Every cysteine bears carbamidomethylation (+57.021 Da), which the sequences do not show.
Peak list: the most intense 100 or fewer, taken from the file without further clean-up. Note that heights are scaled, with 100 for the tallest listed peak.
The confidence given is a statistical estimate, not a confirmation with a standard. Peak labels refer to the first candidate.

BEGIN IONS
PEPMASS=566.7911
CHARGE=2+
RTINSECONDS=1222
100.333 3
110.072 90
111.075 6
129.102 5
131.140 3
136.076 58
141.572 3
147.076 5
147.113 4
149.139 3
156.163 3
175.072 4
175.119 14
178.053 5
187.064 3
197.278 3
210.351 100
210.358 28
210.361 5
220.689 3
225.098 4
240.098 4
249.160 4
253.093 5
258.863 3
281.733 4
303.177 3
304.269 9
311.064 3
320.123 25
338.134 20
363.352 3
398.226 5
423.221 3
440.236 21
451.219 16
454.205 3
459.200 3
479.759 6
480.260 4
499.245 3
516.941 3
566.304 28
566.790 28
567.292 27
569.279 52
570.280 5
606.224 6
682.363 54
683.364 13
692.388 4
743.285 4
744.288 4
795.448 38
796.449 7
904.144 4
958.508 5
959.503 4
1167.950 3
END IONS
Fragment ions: 175.119 [y1 +R]; 303.177 [y2 +Q]; 440.236 [y3 +H]; 569.279 [y4 +E]; 682.363 [y5 +I]; 795.448 [y6 +L]; 398.226 [y6(2+)]; 958.508 [y7 +Y]; 479.759 [y7(2+)]; 175.072 [b2 +SS]; 338.134 [b3 +Y]; 451.219 [b4 +L]; 320.123 [b3-H2O]; 147.076 [a2]; 423.221 [a4]; 566.790 [prec(2+)]; 110.072 [imm. H]; 136.076 [imm. Y]; 111.075 [imm. H iso1]; 480.260 [y7(2+) iso1]; 567.292 [prec(2+) iso1]; 570.280 [y4 iso1]; 683.364 [y5 iso1]; 796.449 [y6 iso1]; 959.503 [y7 iso1]
Potential peptides:
  SSYLIEHQR	0.70
  SSYLIQ(+0.98)HQR	0.20
Different peptides fit this precursor.
Neutral mass: 1131.568 Da

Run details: Derived from Homo sapiens. Sample conditions: strain: U2OS; material: cells; extract: SUMO-modified peptides enriched; method: Q Exactive HF, fractionated; fraction: fraction 2. Frag. method: HCD.